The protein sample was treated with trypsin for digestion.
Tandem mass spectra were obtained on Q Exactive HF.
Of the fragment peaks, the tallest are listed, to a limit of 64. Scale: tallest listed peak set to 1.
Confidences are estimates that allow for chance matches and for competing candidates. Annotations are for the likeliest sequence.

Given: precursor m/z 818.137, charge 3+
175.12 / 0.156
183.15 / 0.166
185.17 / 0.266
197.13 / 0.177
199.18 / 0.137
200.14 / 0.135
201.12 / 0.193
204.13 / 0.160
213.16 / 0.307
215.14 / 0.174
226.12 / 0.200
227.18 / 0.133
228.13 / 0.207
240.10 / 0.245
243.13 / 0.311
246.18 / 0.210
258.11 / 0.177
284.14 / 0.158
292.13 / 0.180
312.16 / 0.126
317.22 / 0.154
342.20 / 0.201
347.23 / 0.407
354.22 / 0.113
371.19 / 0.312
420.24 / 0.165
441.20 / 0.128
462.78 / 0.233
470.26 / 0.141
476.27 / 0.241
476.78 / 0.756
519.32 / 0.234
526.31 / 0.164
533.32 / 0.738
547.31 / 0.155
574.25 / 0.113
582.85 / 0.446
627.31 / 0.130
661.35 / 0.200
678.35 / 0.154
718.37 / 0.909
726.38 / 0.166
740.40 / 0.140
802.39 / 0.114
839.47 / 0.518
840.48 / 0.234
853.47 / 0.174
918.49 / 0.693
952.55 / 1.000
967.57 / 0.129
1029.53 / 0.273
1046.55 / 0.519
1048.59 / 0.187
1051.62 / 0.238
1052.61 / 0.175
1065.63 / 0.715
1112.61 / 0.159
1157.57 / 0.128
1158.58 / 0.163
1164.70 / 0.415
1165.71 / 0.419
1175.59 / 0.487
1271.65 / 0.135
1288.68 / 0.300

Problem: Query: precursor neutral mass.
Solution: Using (m/z − 1.00728) × 3, the mass is 2451.389 Da.

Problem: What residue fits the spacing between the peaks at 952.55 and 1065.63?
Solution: The distance between the peaks is 113.08, which fits the residue mass of leucine or isoleucine (L/I), 113.08.

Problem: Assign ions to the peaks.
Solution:
y2 +VK	246.18
y3 +T	347.23
y4 +E	476.27
y5 +A	547.31
y6 +N	661.35
y7 +G	718.37
y9 +VT	918.49
y10 +Q	1046.55
y11 +E	1175.59
y12 +L	1288.68
b2 +VP	197.13
b7	726.38
b8 +I	839.47
b8++	420.24
b9 +L	952.55
b9++	476.78
b10 +I	1065.63
b10++	533.32
b11 +V	1164.70
b11++	582.85
y8-NH3	802.39
y10-NH3	1029.53
y12-NH3	1271.65
internal IV-CO	185.17
internal IL-CO	199.18
internal QV-CO	200.14
internal VT	201.12
internal IV	213.16
internal LE-CO	215.14
internal PQ	226.12
internal IL	227.18
internal QV	228.13
internal EQ-H2O	240.10
internal LE	243.13
internal EQ	258.11
internal DIL	342.20
internal PQK	354.22
internal LEQ	371.19
internal VLEQ	470.26
internal PQKSAD	627.31
b11 iso1	1165.71

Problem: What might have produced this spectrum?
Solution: VPQKSADILIVLEQVTGNAETVK
ID confidence: firm
Other contenders: none close

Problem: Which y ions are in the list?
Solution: y2, y3, y4, y5, y6, y7, y9, y10, y11 and y12.